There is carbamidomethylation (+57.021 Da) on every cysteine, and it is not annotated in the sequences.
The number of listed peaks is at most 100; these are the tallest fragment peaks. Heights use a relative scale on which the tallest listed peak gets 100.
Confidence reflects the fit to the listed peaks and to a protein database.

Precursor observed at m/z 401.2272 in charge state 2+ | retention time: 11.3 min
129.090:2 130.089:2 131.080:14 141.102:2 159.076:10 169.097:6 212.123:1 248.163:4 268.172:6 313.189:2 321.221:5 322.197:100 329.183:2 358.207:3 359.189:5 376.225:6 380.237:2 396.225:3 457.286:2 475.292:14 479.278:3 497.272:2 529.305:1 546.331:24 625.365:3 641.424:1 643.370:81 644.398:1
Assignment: GTIGPAGTK
Probability correct: 65%
Also possible: SAPAAEKK 10%; other 25%
Measured neutral mass: 800.440 Da
Identified fragments, assuming the first:
130.089 → y1-NH3
131.080 → a2
141.102 → PA-CO internal
159.076 → b2
169.097 → PA internal
248.163 → y2
313.189 → y7-H2O^2
322.197 → y7^2
329.183 → b4
358.207 → y4-H2O
359.189 → y4-NH3
376.225 → y4
497.272 → b6
625.365 → y7-H2O
643.370 → y7

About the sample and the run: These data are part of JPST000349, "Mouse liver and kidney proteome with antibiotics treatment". This sample is of Mus musculus origin. Protease for the digest: trypsin. Analysis was carried out on TripleTOF 5600.